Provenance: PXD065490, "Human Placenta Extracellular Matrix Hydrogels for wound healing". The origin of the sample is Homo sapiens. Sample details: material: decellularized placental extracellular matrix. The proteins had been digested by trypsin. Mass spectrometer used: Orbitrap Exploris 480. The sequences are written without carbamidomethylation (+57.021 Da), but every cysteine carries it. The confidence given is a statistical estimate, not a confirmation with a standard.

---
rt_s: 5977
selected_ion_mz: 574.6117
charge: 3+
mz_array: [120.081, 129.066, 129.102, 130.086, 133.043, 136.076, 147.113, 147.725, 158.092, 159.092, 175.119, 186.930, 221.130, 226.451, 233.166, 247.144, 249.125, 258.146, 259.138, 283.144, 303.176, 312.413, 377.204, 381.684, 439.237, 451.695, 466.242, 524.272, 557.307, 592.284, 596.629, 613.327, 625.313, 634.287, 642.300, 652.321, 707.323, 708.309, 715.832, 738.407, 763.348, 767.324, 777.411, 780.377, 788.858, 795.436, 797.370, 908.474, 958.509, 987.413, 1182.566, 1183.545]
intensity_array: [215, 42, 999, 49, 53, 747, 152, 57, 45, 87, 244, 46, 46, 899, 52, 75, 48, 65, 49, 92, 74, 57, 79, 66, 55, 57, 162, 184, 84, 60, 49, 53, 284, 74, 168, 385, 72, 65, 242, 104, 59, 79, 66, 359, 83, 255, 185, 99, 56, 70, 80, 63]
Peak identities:
- 120.081: imm. F
- 133.043: imm. C(cam)
- 136.076: imm. Y
- 158.092: y1-NH3+
- 159.092: imm. W
- 175.119: y1+
- 221.130: int FT-CO
- 249.125: int FT
- 303.176: y2+
- 439.237: b3+
- 466.242: y3+
- 642.300: y9++
- 652.321: y4+
- 707.323: y10-NH3++
- 715.832: y10++
- 763.348: y5-NH3+
- 780.377: y5+
- 788.858: y11-NH3++
- 797.370: y11++
- 908.474: y6+
- 1182.566: y8+
Best hit: KYFTNCKQWYQR, 0.99
Formula: C79H112N22O20S | Error: -0.7 ppm | Source protein: Transforming growth factor-beta-induced protein ig-h3 (TGFBI, Q15582) | Position in protein: 60-71 | Observed mass: 1720.813 Da